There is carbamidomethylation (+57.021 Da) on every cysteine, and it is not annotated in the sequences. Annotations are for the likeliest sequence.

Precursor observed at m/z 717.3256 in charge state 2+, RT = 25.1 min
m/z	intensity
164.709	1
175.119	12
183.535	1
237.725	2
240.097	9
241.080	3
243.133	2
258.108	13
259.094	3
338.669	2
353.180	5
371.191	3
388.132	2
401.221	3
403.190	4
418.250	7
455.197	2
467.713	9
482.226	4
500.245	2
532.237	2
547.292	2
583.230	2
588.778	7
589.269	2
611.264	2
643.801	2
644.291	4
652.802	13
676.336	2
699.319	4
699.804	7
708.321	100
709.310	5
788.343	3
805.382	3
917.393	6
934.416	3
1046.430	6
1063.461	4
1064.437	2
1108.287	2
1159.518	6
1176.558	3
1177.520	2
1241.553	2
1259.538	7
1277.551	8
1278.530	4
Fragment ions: 175.119 = y1, 418.250 = y3, 547.292 = y4, 676.336 = y5, 338.669 = y5(2+), 805.382 = y6, 403.190 = y6(2+), 934.416 = y7, 467.713 = y7(2+), 1063.461 = y8, 532.237 = y8(2+), 1176.558 = y9, 588.778 = y9(2+), 652.802 = y10(2+), 258.108 = b2, 371.191 = b3, 1259.538 = b10, 401.221 = y3-NH3, 788.343 = y6-NH3, 917.393 = y7-NH3, 1046.430 = y8-NH3, 1159.518 = y9-NH3, 643.801 = y10-H2O(2+), 644.291 = y10-NH3(2+), 240.097 = b2-H2O, 241.080 = b2-NH3, 353.180 = b3-H2O, 482.226 = b4-H2O, 611.264 = b5-H2O, 708.321 = precursor-H2O(2+), 243.133 = LE internal, 259.094 = EE internal, 388.132 = EEE internal
Peptide: EQLEEEEESRR (confidence 99%)
PTMs: none; Precursor error: -4.4 ppm; Intensity explained: 84%; Backbone bonds with an ion: 9 of 10; Precursor neutral mass: 1432.637 Da; Order not fixed by the main ion series: S9-R10

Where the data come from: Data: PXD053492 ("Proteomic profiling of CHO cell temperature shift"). Species: Cricetulus griseus. Protein cleavage by trypsin. Fragmentation: HCD; instrument: Orbitrap Eclipse.